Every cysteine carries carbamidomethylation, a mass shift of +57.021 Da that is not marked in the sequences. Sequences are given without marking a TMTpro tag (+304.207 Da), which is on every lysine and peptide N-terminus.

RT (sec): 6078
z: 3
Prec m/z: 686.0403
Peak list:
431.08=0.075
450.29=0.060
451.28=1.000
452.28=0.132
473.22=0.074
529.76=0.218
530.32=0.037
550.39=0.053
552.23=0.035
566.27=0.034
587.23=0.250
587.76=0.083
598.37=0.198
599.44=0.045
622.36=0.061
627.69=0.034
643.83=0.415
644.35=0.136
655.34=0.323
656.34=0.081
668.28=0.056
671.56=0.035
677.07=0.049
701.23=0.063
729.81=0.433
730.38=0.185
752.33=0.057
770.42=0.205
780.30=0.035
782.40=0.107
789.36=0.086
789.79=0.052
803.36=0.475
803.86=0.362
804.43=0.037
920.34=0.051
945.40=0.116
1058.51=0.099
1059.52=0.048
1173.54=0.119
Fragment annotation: 451.28 y1 | 729.81 b10++ | 643.83 b8++ | 803.86 b11++ | 655.34 y3 | 587.23 b7++ | 529.76 b6++ | 770.42 y4 | 598.37 y2 | 1173.54 b7 | 945.40 b5 | 782.40 b4 | 1058.51 b6 | 656.34 y3 iso1 | 701.23 b9++ | 622.36 b3 | 752.33 y4-H2O | 1059.52 b6 iso1 | 599.44 y2 iso1
Proposed peptide: FGLCYLDLDGFK - 99%
PTMs: only the fixed ones
Formula: C84[13C]14H148N16[15N]4O25S
Matched intensity: 70%
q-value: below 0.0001
Order not fixed by the main ion series: F1-L3

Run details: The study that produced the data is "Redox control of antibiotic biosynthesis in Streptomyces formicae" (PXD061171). The sample was obtained from Streptomyces formicae. Recorded for this sample: material: whole-cell biomass; medium: SFM agar; time: 5 days growth. Proteins were proteolysed with trypsin. Fragment spectra were generated by CID and measured on Orbitrap Eclipse. Low-resolution MS/MS; allow 0.5 m/z on fragment masses.